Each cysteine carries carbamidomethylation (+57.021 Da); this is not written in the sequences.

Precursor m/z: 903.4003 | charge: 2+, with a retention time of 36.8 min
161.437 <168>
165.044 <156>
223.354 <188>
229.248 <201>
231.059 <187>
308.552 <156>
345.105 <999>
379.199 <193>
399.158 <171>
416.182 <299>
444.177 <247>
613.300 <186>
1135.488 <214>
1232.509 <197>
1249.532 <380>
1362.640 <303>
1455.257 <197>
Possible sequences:
1. DDNVLNTYEESFTMK (confidence 99%)
Elemental formula: C77H116N18O30S
Calculated mass: 1804.7825 Da
Precursor error: +1.9 ppm
Intensity explained: 65%
Cleavages seen: 7 of 14
Neutral mass: 1804.786 Da
Fragment annotation: 231.059 is b2, 345.105 is b3, 379.199 is y3, 444.177 is b4, 613.300 is y5, 1135.488 is y9, 1232.509 is y10-NH3, 1249.532 is y10, 1362.640 is y11

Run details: Recorded for this sample: organism: Plasmodium falciparum. Digestion enzyme: trypsin. Peptides were fragmented with HCD.